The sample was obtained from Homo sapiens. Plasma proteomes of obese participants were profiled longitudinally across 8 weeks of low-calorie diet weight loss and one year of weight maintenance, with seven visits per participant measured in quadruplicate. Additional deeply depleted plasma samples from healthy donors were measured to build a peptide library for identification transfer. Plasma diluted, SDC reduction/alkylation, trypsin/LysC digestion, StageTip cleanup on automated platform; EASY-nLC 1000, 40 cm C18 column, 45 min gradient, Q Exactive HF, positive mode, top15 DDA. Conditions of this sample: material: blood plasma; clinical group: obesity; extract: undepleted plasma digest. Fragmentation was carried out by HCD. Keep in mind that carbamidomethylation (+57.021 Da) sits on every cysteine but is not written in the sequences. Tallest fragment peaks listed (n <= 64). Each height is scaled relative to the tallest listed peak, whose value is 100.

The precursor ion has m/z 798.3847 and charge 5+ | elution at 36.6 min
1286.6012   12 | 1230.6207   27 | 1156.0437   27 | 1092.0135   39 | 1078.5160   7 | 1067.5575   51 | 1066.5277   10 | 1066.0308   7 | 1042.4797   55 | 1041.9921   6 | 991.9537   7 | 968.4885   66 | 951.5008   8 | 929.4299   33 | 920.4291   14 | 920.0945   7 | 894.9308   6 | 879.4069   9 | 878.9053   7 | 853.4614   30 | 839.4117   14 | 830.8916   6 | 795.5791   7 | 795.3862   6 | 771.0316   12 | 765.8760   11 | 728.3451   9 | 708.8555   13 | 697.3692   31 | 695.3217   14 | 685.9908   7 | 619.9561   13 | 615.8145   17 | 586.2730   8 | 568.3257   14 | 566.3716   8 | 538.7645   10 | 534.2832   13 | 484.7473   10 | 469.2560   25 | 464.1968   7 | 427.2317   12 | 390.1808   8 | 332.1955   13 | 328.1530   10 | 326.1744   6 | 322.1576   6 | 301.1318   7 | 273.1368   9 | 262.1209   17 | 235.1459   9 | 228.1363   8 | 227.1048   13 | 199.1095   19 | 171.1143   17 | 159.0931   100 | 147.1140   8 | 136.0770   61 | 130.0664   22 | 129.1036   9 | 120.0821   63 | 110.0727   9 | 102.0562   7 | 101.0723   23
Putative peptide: [Carbamyl]-RTPEVTCVVVDVSQEDPEVQFNWYVDGVEVHNAK
P(correct): 90%
Modifications: carbamylation on the N-terminus | Monoisotopic mass: 3986.8745 Da | Precursor mass error: +3.2 ppm | Explained intensity: 68% | Cleavages seen: 13 of 33 | Source protein: Immunoglobulin heavy constant gamma 4 (IGHG4, P01861) | Protein positions: 135-168 | Organism: Homo sapiens | Observed mass: 3986.887 Da | Order taken from the database: R1-D16, P17-Q20, G27-V28, N32-A33
Annotated peaks:
  147.1140 y1
  332.1955 y3
  469.2560 y4
  568.3257 y5
  697.3692 y6
  853.4614 y8
  427.2317 y8(2+)
  968.4885 y9
  484.7473 y9(2+)
  1067.5575 y10
  534.2832 y10(2+)
  1230.6207 y11
  615.8145 y11(2+)
  708.8555 y12(2+)
  765.8760 y13(2+)
  839.4117 y14(2+)
  1066.0308 y18(2+)
  129.1036 y1-H2O
  830.8916 y14-NH3(2+)
  894.9308 y15-NH3(2+)
  171.1143 internal-TP-CO
  199.1095 internal-TP
  227.1048 internal-PE
  228.1363 internal-VQ
  262.1209 internal-FN
  273.1368 internal-NW-CO
  301.1318 internal-NW
  326.1744 internal-PEV
  328.1530 internal-TPE
  390.1808 internal-QFN
  464.1968 internal-NWY
  101.0723 immonium Q
  102.0562 immonium E
  110.0727 immonium H
  120.0821 immonium F
  136.0770 immonium Y
  159.0931 immonium W
  1066.5277 y18(2+)+i